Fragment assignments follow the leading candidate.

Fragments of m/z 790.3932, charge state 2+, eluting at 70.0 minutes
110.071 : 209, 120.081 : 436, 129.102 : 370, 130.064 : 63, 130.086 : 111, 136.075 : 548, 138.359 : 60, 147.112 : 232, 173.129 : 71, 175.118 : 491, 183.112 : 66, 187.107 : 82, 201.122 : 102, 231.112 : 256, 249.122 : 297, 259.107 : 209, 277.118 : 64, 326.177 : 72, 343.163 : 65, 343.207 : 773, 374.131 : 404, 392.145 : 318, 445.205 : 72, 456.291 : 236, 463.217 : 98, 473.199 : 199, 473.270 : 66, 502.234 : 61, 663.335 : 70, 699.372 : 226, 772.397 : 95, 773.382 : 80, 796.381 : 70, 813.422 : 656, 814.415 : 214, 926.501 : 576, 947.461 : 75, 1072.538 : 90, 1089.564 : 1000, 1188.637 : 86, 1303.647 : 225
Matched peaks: y1 +R (175.118), y3 +PA (343.207), y4 +I (456.291), y6 +NE (699.372), y7 +N (813.422), y8 +L (926.501), y9 +Y (1089.564), y10 +V (1188.637), y11 +D (1303.647), b2 +EF (277.118), b3 +D (392.145), y3-NH3 (326.177), y7-NH3 (796.381), y9-NH3 (1072.538), b2-H2O (259.107), b3-H2O (374.131), b4-H2O (473.199), a2 (249.122), imm(F) (120.081), imm(Y) (136.075)
Peptide call: EFDVYLNNEIPAR
Posterior probability: 99%
Elemental formula: C71H106N18O23 | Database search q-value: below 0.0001 | Protein match: Uncharacterized protein (100118394, A0A7M7G3E1) | Residues: 296-308 | Protein's organism: Nasonia vitripennis | Observed mass: 1578.772 Da | Residues whose order the peaks leave open: E1-F2, N8-E9, P11-A12

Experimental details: The biological material was derived from Nasonia vitripennis. enzyme=trypsin. Which instrument? Q Exactive HF.